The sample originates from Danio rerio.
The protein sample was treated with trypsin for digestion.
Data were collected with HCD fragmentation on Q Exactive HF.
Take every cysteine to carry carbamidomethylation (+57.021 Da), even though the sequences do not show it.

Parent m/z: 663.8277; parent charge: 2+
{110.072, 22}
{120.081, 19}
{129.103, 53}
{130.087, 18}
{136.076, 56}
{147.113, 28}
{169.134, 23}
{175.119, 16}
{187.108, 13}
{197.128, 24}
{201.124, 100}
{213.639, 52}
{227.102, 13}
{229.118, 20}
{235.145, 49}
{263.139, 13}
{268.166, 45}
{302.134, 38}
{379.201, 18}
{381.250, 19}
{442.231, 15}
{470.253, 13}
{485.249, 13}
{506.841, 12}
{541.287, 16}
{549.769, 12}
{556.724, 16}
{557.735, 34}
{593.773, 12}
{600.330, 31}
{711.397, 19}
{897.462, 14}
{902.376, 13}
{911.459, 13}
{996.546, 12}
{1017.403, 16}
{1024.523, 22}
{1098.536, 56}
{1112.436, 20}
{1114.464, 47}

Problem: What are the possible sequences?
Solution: DIGGSDAGLAHWK 99%

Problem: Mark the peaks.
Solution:
- 110.072: imm(H)
- 129.103: y1-H2O
- 130.087: y1-NH3
- 147.113: y1
- 201.124: a2
- 229.118: b2
- 470.253: y3
- 541.287: y4
- 549.769: y11++
- 711.397: y6
- 897.462: y8
- 1098.536: y11

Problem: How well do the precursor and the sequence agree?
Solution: m/z calculated: 663.8255. Resulting error: +3.3 ppm.

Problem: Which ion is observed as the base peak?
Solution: What appears at m/z 201.124 is a2, namely the first 2 residues (DI), charge 1+, minus CO.